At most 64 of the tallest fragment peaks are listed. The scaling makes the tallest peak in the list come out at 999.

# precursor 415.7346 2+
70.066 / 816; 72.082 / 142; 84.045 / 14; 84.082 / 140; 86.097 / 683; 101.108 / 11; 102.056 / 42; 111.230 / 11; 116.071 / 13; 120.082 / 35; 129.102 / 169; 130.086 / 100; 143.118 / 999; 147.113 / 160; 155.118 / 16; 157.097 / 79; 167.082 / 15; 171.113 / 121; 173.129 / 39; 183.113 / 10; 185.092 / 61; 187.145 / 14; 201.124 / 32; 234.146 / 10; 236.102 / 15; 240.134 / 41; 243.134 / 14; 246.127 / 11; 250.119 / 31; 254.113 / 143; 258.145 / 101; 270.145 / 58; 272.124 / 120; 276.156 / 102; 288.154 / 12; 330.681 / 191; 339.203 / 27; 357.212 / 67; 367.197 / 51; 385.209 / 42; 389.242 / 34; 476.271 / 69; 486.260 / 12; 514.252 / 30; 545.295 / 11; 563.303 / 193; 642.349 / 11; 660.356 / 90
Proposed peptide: GLPSSIEK
P(correct): 0.99
PTMs: none | Elemental formula: C36H63N9O13 | Calculated monoisotopic mass: 829.4545 Da | Mass error: +0.1 ppm | Matched intensity: 91% | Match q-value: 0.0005 | Protein: Immunoglobulin heavy constant gamma 4 (IGHG4, P01861) | Protein's organism: Homo sapiens | Observed mass: 829.455 Da | Residues whose order the peaks leave open: G1-L2
Peak assignments:
147.113  y1
276.156  y2
389.242  y3
476.271  y4
563.303  y5
660.356  y6
330.681  y6++
171.113  b2
129.102  y1-H2O
130.086  y1-NH3
258.145  y2-H2O
545.295  y5-H2O
642.349  y6-H2O
143.118  a2
157.097  internal PS-CO
167.082  internal PS-H2O
173.129  internal SI-CO
183.113  internal SI-H2O
185.092  internal PS
201.124  internal SI
243.134  internal IE
254.113  internal PSS-H2O
270.145  internal SSI-H2O
272.124  internal PSS
288.154  internal SSI
385.209  internal LPSS
514.252  internal PSSIE
70.066  Imm-P
84.045  Imm-E-H2O
84.082  Imm-K-NH3
86.097  Imm-L/I
101.108  Imm-K
102.056  Imm-E

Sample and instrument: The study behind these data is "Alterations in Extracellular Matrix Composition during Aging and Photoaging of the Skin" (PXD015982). The sample originates from Homo sapiens. The peptides come from proteins digested with trypsin. Instrument of acquisition: LTQ Orbitrap Velos.